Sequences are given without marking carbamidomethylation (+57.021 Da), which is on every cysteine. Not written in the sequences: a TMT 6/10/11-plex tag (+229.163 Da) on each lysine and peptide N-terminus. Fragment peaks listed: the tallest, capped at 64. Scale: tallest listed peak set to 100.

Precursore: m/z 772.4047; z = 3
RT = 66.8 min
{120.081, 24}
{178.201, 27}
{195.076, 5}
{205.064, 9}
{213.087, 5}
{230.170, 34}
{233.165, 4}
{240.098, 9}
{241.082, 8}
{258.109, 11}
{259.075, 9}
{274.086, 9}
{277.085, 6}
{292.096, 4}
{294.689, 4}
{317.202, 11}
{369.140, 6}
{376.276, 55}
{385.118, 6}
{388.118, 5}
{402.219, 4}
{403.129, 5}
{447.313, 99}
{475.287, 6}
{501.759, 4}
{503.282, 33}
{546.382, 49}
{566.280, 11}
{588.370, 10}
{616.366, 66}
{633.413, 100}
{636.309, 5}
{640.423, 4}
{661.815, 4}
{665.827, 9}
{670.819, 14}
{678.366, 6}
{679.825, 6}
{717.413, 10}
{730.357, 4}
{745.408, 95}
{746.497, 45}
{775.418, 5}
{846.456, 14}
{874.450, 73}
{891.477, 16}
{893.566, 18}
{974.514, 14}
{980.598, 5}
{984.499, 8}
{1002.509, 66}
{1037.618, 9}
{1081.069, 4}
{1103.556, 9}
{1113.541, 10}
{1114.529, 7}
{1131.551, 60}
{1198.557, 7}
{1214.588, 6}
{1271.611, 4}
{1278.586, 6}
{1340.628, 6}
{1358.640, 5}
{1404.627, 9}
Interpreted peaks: 120.081 -> imm F, 205.064 -> internal M[Oxidation]G, 230.170 -> tag ion, 240.098 -> internal EQ-18, 258.109 -> internal EQ, 259.075 -> internal EM[Oxidation]-18, 274.086 -> internal M[Oxidation]GS-18, 277.085 -> internal EM[Oxidation], 292.096 -> internal M[Oxidation]GS, 317.202 -> b1, 376.276 -> y1, 447.313 -> y2, 475.287 -> a2, 503.282 -> b2, 546.382 -> y3, 588.370 -> a3, 616.366 -> b3, 633.413 -> y4, 717.413 -> a4, 745.408 -> b4, 746.497 -> y5, 846.456 -> a5, 874.450 -> b5, 893.566 -> y6, 974.514 -> a6, 980.598 -> y7, 984.499 -> b6-18, 1002.509 -> b6, 1037.618 -> y8, 1103.556 -> a7, 1113.541 -> b7-18, 1114.529 -> b7-17, 1131.551 -> b7, 1214.588 -> b8-64, 1271.611 -> b9-64, 1278.586 -> b8, 1358.640 -> b10-64, 1404.627 -> b10-18
ID: SWIEEQEM[Oxidation]GSFLSVAK (99%)
Calculated monoisotopic mass: 2314.1921 Da; Intensity explained: 85%; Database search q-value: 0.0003; Taxon: Mus musculus; Residues the ladder does not order: none

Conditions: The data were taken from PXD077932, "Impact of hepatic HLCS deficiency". The sample is from Mus musculus. Recorded for this sample: run type: fraction series; material: liver; genotype: Hlcs floxed; time: 24 h fasted; tmt mix: eGFP-injected control and iCre-injected Hlcs liver knockout; fraction: 8. The proteins had been digested by trypsin. Peptides were fragmented with HCD and the spectra were recorded on Orbitrap Fusion Lumos.